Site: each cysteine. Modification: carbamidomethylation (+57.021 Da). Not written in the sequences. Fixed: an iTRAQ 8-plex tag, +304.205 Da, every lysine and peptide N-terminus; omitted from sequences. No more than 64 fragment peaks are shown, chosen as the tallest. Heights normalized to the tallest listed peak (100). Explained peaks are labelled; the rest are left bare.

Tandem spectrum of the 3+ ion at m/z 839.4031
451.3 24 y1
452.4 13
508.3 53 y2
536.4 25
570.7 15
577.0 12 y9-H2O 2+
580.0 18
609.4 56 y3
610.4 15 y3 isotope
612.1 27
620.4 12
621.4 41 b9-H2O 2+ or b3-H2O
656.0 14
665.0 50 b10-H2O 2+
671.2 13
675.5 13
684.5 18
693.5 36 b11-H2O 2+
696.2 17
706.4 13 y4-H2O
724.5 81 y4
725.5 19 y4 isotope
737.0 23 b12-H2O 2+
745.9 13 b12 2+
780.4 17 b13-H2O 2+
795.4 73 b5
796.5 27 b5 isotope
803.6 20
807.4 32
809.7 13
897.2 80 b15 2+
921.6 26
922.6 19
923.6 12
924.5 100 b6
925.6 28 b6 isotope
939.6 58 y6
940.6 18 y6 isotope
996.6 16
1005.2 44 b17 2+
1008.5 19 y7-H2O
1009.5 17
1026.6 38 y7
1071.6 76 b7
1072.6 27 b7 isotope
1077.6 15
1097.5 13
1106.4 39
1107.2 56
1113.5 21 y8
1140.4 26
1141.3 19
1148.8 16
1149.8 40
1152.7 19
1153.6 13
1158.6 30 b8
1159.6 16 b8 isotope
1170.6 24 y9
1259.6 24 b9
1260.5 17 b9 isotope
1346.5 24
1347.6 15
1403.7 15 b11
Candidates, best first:
- SCSGVEFSTSGSSNTDTGK [99%]
Mods: only the fixed ones | Chemical formula: C88[13C]14H166N28[15N]2O41S | Matched intensity: 65% | Bonds covered: 13 of 18 | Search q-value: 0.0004 | From protein: Non-selective voltage-gated ion channel VDAC2 (Vdac2, P81155) | Location: 47-65

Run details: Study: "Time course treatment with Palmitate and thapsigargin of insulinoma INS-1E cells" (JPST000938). Sample species: Rattus rattus. Experimental condition: material: INS-1E insulinoma cells; strain: INS-1E. Cleaved with trypsin. The measurements used LTQ Orbitrap Velos as the mass spectrometer and CID for fragmentation. MS2 resolution: low (0.5 m/z tolerance).